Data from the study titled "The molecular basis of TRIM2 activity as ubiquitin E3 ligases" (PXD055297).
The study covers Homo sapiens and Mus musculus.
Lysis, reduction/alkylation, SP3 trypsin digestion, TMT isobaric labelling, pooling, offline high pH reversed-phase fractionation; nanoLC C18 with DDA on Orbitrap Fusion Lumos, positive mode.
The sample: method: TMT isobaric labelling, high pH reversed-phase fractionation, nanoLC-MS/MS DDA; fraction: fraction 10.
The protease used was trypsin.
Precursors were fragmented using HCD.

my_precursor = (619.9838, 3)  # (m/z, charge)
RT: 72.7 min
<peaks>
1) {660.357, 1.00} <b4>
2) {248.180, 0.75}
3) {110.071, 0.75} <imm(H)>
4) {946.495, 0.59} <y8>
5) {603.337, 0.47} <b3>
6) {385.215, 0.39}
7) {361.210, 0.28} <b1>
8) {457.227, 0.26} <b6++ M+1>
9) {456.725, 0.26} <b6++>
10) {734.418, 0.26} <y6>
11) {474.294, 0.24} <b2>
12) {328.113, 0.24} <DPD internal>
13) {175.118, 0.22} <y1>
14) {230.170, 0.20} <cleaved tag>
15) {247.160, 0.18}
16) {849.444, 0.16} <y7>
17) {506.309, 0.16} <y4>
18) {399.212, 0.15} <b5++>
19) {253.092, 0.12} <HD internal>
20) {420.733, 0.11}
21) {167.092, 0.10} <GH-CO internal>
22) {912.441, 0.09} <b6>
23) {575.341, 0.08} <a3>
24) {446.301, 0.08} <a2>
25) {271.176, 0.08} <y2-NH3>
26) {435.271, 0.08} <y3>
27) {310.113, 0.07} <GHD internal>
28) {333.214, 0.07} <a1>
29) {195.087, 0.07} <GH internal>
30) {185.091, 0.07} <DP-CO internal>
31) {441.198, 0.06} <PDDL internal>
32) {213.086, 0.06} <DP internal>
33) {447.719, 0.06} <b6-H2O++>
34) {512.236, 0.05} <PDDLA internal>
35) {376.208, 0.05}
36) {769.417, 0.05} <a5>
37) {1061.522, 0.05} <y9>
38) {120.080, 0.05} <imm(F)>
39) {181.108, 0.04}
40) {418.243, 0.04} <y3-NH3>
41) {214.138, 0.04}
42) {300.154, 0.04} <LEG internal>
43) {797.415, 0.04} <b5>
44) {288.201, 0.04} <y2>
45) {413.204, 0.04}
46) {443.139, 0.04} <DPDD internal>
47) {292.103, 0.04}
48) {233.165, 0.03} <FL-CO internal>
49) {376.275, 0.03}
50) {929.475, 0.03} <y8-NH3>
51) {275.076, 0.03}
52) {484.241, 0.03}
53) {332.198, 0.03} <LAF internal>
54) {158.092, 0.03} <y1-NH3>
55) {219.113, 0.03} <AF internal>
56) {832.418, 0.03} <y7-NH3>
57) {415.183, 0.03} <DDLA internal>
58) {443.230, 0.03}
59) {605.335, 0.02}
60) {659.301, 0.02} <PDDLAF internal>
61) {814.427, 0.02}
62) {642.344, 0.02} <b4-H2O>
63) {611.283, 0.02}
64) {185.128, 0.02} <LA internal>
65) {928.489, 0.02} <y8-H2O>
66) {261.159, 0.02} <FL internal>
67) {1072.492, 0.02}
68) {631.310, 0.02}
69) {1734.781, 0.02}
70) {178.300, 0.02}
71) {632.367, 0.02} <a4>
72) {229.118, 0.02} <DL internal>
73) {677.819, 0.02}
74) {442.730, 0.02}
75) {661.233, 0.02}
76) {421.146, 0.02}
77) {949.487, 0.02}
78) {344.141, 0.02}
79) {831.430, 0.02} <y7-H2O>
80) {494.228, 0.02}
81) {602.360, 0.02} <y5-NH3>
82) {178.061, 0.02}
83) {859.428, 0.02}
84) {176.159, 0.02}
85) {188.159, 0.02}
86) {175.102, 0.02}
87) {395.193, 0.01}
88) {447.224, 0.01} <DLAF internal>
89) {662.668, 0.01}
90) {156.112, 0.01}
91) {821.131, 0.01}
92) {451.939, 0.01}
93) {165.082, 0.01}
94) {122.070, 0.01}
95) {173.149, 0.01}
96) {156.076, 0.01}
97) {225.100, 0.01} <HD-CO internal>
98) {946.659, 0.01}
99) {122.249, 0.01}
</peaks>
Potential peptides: {"[TMT6plex]-MLEGHDPDDLAFLR": "99%"}
Mods: a TMT 6/10/11-plex tag on the N-terminus | Chemical formula: C79[13C]4H129N20[15N]O25S | Calculated monoisotopic mass: 1856.9294 Da | Mass error: +0.1 ppm | Cleavages seen: 12 of 13 | Taxon: Mus musculus | Measured neutral mass: 1856.930 Da